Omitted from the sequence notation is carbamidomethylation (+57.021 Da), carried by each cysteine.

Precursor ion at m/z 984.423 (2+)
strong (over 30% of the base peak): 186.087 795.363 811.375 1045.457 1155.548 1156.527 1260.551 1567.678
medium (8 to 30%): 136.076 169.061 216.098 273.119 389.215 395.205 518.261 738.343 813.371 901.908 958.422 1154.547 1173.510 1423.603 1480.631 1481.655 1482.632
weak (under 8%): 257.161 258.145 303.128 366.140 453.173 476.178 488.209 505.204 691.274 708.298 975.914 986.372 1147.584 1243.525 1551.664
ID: GQSQSGYSQSYGGYENQK (confidence 99%)
Molecular formula: C82H118N24O33
Theoretical neutral mass: 1966.8293 Da
Protein: TATA-binding protein-associated factor 2N (TAF15, Q92804)
Species: Homo sapiens
Order taken from the database: G1-Q2, G13-Y14, N16-K18
Fragment matches: 136.076 = imm(Y); 169.061 = b2-NH3; 186.087 = b2; 216.098 = int(QS); 257.161 = y2-H2O; 258.145 = y2-NH3; 273.119 = b3; 303.128 = int(SQS); 389.215 = y3; 488.209 = b5; 518.261 = y4; 691.274 = b7-NH3; 708.298 = b7; 738.343 = y6; 795.363 = y7; 958.422 = y8; 975.914 = p-NH3^2+; 1045.457 = y9; 1173.510 = y10; 1243.525 = y11-NH3; 1260.551 = y11; 1423.603 = y12; 1480.631 = y13; 1567.678 = y14

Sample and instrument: organism=Homo sapiens. Recorded for this sample: material: peripheral blood mononuclear cell nuclear extract; treatment: none (nuclear proteome); extract: nuclear extract, FASP digest; method: label-free, SAX fractionation; fraction: SAX pH 8. Ion dissociation was performed by HCD.